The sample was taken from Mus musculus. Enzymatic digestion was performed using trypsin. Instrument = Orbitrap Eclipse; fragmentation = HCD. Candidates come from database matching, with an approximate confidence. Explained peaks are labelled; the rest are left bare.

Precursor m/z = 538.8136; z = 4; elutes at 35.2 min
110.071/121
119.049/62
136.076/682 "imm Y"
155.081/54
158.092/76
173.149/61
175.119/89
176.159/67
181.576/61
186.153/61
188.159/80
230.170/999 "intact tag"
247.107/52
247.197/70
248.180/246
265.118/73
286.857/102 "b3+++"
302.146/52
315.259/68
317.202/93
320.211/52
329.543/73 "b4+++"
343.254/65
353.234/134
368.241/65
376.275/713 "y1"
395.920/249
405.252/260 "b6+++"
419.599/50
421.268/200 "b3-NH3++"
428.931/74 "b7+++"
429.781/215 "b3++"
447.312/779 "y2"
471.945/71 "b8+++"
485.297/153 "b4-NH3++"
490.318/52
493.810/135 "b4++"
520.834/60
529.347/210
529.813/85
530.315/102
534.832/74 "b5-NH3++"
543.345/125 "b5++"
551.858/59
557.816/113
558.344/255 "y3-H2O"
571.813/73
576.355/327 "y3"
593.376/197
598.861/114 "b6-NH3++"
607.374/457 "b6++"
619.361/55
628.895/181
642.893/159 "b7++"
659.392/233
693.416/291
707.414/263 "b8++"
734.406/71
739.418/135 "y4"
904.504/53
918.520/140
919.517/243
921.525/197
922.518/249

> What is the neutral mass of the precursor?
With 1.00728 as the proton mass, (m/z − 1.00728) × 4 = 2151.225 Da.

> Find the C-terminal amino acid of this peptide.
Residue: lysine (K).

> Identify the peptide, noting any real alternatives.
(tmt)-K(tmt)RDQVQAEYEAK(tmt)
Conf.: 0.99

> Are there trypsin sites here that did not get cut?
Count: 2. Location: after K1 and R2.

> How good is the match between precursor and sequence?
We calculate m/z 538.8137, so the error is -0.2 ppm.

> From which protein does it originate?
Sorting nexin-30 (Snx30, Q8CE50), residues 343 to 354.

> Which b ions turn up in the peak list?
b3, b4, b5, b6, b7 and b8.